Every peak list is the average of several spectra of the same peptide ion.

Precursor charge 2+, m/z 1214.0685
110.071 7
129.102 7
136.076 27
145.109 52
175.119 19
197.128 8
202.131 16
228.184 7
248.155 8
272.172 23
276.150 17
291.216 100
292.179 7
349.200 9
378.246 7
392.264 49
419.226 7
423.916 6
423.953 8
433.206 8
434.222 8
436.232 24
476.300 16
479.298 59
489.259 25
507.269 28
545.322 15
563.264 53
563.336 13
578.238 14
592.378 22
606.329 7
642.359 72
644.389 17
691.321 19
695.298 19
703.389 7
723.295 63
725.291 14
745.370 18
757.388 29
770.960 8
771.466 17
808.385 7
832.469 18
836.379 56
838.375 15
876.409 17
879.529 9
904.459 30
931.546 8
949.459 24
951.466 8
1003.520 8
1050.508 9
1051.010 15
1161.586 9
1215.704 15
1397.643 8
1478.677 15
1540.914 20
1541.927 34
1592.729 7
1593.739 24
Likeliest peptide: [iTRAQ4plex]-MTGEC[Carbamidomethyl]LISDDGTVFDYSTK[iTRAQ4plex] - 99%
Modifications: an iTRAQ 4-plex tag on the N-terminus, carbamidomethylation on C5 and an iTRAQ 4-plex tag on K19 | Elemental formula: C98[13C]6H163N23[15N]2O37S2 | Theoretical neutral mass: 2426.1225 Da | Bond coverage: 14 of 18 | Residues whose order the peaks leave open: T2-G3, S8-D10, G11-T12
Peaks accounted for:
y1+ 291.22
y2+ 392.26
y3+ 479.30
y4+ 642.36
y5+ 757.39
y6+ 904.46
y7+ 1003.52
y9+ 1161.59
y12+ 1478.68
b1+ 276.15
b3+ 434.22
b4+ 563.26
b5+ 723.30
b6+ 836.38
b7+ 949.46
a1+ 248.16
a2+ 349.20
a5+ 695.30
a6+ 808.39
imm Y 136.08
whole tag 145.11

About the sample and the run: The sample was obtained from Plasmodium falciparum. Precursors were fragmented using HCD.